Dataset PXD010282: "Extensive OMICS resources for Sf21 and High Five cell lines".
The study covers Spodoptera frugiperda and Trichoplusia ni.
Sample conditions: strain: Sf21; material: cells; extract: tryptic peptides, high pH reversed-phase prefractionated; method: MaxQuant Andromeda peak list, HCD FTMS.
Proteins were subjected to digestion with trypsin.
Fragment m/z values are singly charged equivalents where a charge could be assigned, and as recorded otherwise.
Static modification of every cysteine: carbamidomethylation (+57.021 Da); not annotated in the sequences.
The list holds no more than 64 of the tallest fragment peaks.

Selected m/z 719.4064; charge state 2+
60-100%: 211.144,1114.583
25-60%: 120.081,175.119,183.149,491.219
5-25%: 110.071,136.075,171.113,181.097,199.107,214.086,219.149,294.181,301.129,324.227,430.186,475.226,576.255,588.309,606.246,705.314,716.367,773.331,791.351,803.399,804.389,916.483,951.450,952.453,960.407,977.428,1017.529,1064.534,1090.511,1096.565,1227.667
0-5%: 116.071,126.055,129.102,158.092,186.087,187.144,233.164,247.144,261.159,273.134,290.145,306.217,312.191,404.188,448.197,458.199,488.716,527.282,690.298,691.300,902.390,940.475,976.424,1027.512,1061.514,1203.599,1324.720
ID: IPLPTLSQINADR
Estimated probability: 99%
Mass error: -0.3 ppm
Share of listed intensity explained: 57%
Backbone bonds with an ion: 11 of 12
Residues the ladder does not order: N10-A11
Ions assigned: 1114.583 y(10); 211.144 b(2); 183.149 a(2); 175.119 y(1); 1227.667 y(11); 803.399 y(7); 916.483 y(8); 1017.529 y(9); 199.107 int(PT); 1096.565 y(10)-18; 171.113 int(PT-28); 181.097 int(PT-18); 294.181 int(LPT-18); 475.226 y(4); 324.227 b(3); 588.309 y(5); 716.367 y(6); 158.092 y(1)-17; 312.191 int(LPT); 1324.720 y(12); 306.217 b(3)-18; 290.145 y(2); 458.199 y(4)-17; 527.282 int(PTLSQ); 186.087 int(NA)